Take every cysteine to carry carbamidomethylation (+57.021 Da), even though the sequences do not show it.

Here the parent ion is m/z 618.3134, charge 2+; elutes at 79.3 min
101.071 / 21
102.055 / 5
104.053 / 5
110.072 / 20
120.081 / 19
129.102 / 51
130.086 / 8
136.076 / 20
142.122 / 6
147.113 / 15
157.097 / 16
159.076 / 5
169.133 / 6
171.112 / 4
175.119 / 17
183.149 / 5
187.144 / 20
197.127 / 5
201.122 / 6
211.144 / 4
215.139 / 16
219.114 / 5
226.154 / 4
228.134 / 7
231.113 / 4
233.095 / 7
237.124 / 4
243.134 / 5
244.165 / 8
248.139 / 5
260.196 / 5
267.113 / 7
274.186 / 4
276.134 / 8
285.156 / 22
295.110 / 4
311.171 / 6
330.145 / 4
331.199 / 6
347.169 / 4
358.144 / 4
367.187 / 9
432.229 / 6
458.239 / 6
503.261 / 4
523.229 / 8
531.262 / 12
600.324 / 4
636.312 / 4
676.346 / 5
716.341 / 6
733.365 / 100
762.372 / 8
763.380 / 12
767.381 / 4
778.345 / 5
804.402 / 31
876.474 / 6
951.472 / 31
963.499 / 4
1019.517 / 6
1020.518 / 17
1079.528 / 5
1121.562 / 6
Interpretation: GVQFAPLSTCR [99%]
PTMs: only the fixed ones
Monoisotopic mass: 1234.6128 Da
Error: -0.5 ppm
Protein: Alkyldihydroxyacetonephosphate synthase, peroxisomal (Agps, Q8C0I1)
Location: 543-553
Organism: Mus musculus
Precursor neutral mass: 1234.612 Da
Peak annotations:
101.071 / 21 <Q immonium>
102.055 / 5 <?>
104.053 / 5 <?>
110.072 / 20 <?>
120.081 / 19 <F immonium>
129.102 / 51 <a2>
130.086 / 8 <?>
136.076 / 20 <?>
142.122 / 6 <?>
147.113 / 15 <?>
157.097 / 16 <b2>
159.076 / 5 <?>
169.133 / 6 <?>
171.112 / 4 <?>
175.119 / 17 <y1>
183.149 / 5 <internal PL-CO>
187.144 / 20 <?>
197.127 / 5 <?>
201.122 / 6 <internal LS>
211.144 / 4 <internal PL>
215.139 / 16 <?>
219.114 / 5 <internal FA>
226.154 / 4 <?>
228.134 / 7 <internal VQ>
231.113 / 4 <?>
233.095 / 7 <?>
237.124 / 4 <?>
243.134 / 5 <?>
244.165 / 8 <?>
248.139 / 5 <internal QF-CO>
260.196 / 5 <?>
267.113 / 7 <?>
274.186 / 4 <?>
276.134 / 8 <internal QF>
285.156 / 22 <b3>
295.110 / 4 <?>
311.171 / 6 <?>
330.145 / 4 <?>
331.199 / 6 <?>
347.169 / 4 <internal QFA>
358.144 / 4 <?>
367.187 / 9 <y6^2+>
432.229 / 6 <b4>
458.239 / 6 <?>
503.261 / 4 <b5>
523.229 / 8 <y4>
531.262 / 12 <y9-H2O^2+>
600.324 / 4 <?>
636.312 / 4 <y5>
676.346 / 5 <?>
716.341 / 6 <y6-NH3>
733.365 / 100 <y6>
762.372 / 8 <?>
763.380 / 12 <?>
767.381 / 4 <?>
778.345 / 5 <?>
804.402 / 31 <y7>
876.474 / 6 <?>
951.472 / 31 <y8>
963.499 / 4 <?>
1019.517 / 6 <?>
1020.518 / 17 <?>
1079.528 / 5 <y9>
1121.562 / 6 <?>

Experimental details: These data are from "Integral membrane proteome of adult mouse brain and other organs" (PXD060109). Sampled organism(s): Mus musculus. The sample: genotype: wild type; material: lung; extract: integral membrane fraction (carbonate-extracted); time: adult. Enzyme used for proteolysis: trypsin.